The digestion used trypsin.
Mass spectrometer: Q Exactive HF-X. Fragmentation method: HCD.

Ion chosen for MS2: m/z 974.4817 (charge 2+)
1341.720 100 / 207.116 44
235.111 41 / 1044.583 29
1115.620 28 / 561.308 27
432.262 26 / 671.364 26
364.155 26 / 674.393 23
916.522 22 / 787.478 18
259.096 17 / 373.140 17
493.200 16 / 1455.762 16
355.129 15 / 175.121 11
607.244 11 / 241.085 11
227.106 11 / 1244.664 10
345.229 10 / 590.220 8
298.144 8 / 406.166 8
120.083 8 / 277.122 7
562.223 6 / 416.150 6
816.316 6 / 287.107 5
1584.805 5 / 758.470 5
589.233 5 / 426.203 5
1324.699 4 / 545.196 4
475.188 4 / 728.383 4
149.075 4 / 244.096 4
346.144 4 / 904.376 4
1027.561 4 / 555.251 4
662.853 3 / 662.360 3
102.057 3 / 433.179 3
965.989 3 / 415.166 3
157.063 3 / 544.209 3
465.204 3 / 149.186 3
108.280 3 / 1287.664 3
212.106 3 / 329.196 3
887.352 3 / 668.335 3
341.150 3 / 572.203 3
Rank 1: SFEENPEAQELLESGIR
Match confidence: secure, 99%
Mods: none; Calculated monoisotopic mass: 1946.9222 Da; Mass error: +13.7 ppm; Matched intensity: 92%; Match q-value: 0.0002; Order taken from the database: S1-F2, G15-I16
Fragment assignments:
175.121 y1
345.229 y3
432.262 y4
561.308 y5
674.393 y6
787.478 y7
916.522 y8
1044.583 y9
1115.620 y10
1244.664 y11
1341.720 y12
671.364 y12++
1455.762 y13
728.383 y13++
1584.805 y14
235.111 b2
364.155 b3
493.200 b4
607.244 b5
904.376 b8
1027.561 y9-NH3
1324.699 y12-NH3
662.360 y12-H2O++
662.853 y12-NH3++
346.144 b3-H2O
475.188 b4-H2O
589.233 b5-H2O
590.220 b5-NH3
816.316 b7-NH3
887.352 b8-NH3
207.116 a2
465.204 a4
212.106 int. NP
227.106 int. PE
241.085 int. EE-H2O
244.096 int. EN
259.096 int. EE
277.122 int. FE
298.144 int. PEA
341.150 int. ENP
355.129 int. EEN-H2O
373.140 int. EEN
406.166 int. FEE
426.203 int. PEAQ
555.251 int. PEAQE
668.335 int. PEAQEL
102.057 imm. E
120.083 imm. F